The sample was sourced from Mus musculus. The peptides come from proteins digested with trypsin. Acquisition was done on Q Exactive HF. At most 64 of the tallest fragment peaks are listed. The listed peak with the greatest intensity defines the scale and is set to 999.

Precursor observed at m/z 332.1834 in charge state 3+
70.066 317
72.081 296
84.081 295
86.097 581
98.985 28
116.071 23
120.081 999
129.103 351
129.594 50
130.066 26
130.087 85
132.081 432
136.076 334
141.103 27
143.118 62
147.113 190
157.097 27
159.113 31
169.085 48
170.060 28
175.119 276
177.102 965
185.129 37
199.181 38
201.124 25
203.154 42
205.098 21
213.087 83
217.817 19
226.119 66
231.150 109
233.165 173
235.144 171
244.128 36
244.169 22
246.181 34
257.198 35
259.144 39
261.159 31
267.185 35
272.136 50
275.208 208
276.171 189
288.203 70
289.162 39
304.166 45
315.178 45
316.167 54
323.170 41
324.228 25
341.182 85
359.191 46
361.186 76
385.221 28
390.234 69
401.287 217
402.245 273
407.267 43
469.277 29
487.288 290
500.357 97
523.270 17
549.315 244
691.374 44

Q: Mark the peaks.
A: 147.113 [y1 +K], 275.208 [y2 +K], 390.234 [y3 +D], 487.288 [y4 +P], 691.374 [y6 +GF], 205.098 [b1 +[Carbamidomethyl]-F], 304.166 [b2 +V], 361.186 [b3 +G], 129.103 [y1-H2O], 130.087 [y1-NH3], 257.198 [y2-H2O], 129.594 [y2-NH3++], 469.277 [y4-H2O], 235.144 [y4-H2O++], 177.102 [a1], 276.171 [a2], 157.097 [int. VG], 213.087 [int. PD], 244.128 [int. DK], 341.182 [int. PDK], 70.066 [immonium P], 72.081 [immonium V], 84.081 [immonium K-NH3], 120.081 [immonium F]

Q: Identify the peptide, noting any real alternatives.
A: [Carbamidomethyl]-FVGFPDKK, 90%

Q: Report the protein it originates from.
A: Hyaluronan and proteoglycan link protein 1 (Hapln1, Q9QUP5), residues 336 to 343.

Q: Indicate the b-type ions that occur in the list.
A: b1, b2 and b3.

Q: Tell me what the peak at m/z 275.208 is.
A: m/z 275.208 is due to y2, that is, the last 2 residues (KK), charge 1+.

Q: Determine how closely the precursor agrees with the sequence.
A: m/z calculated: 332.1834. Resulting error: 0.0 ppm.